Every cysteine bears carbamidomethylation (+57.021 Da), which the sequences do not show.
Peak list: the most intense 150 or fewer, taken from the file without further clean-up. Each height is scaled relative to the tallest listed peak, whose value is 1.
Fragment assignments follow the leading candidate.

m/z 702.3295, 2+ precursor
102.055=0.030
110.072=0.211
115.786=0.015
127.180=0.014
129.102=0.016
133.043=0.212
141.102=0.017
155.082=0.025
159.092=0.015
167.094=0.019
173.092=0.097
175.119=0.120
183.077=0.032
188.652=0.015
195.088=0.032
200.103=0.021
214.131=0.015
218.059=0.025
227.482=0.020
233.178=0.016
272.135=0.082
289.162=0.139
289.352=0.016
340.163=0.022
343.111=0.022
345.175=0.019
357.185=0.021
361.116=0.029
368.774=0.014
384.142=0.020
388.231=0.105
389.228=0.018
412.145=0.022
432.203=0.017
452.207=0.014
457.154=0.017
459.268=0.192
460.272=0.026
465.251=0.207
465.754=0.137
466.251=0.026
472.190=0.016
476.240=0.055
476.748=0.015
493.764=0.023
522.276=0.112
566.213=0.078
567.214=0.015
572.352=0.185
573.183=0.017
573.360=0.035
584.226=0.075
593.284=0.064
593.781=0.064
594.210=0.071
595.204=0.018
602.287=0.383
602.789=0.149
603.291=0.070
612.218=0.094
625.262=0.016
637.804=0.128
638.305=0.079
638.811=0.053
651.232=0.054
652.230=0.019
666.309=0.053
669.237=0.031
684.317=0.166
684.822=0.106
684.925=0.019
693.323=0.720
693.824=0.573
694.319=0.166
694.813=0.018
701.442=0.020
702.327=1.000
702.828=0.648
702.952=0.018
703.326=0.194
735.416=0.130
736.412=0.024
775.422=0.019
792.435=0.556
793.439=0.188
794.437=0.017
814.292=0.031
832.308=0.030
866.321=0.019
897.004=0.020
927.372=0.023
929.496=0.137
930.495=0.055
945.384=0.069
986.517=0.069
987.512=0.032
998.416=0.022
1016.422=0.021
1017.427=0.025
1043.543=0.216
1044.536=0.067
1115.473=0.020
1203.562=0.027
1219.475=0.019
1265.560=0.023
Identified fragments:
175.119 → y(1) +R
289.162 → y(2) +N
388.231 → y(3) +V
459.268 → y(4) +A
572.352 → y(5) +L
735.416 → y(6) +Y
792.435 → y(7) +G
929.496 → y(8) +H
465.251 → y(8)(2+)
986.517 → y(9) +G
493.764 → y(9)(2+)
1043.543 → y(10) +G
522.276 → y(10)(2+)
1203.562 → y(11) +C
602.287 → y(11)(2+)
637.804 → y(12)(2+) +A
361.116 → b(3) +EAC
612.218 → b(6) +GGH
669.237 → b(7) +G
832.308 → b(8) +Y
945.384 → b(9) +L
1016.422 → b(10) +A
272.135 → y(2)-NH3
183.077 → b(2)-H2O
343.111 → b(3)-H2O
457.154 → b(5)-H2O
594.210 → b(6)-H2O
651.232 → b(7)-H2O
814.292 → b(8)-H2O
927.372 → b(9)-H2O
998.416 → b(10)-H2O
102.055 → a(1)
173.092 → a(2)
584.226 → a(6)
693.323 → precursor-H2O(2+)
702.327 → precursor(2+)
167.094 → internal GH-CO
195.088 → internal GH
218.059 → internal CG
110.072 → imm(H)
133.043 → imm(C(cam))
460.272 → y(4) 13C
465.754 → y(8)(2+) 13C
466.251 → y(8)(2+) 13C2
573.360 → y(5) 13C
602.789 → y(11)(2+) 13C
603.291 → y(11)(2+) 13C2
638.305 → y(12)(2+) 13C
638.811 → y(12)(2+) 13C2
652.230 → b(7)-H2O 13C
693.824 → precursor-H2O(2+) 13C
702.828 → precursor(2+) 13C
703.326 → precursor(2+) 13C2
793.439 → y(7) 13C
794.437 → y(7) 13C2
930.495 → y(8) 13C
987.512 → y(9) 13C
1017.427 → b(10) 13C
Match: EACGGHGYLAVNR - 99%
Precursor mass error: +2.3 ppm
Bonds covered: 12 of 12
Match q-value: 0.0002
From protein: Acyl-coenzyme A oxidase (ACOX3, A0ABI7Z2U2)
Residues: 424-436
Protein's organism: Felis catus
Order taken from the database: none

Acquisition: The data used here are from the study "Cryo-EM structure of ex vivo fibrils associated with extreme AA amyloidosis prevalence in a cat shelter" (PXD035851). The sample was taken from Felis catus. Conditions of this sample: strain: domestic short hair; material: kidney; health: AA amyloidosis with renal failure; setting: animal shelter. The digesting enzyme was trypsin. Instrument and fragmentation method: Q Exactive, HCD.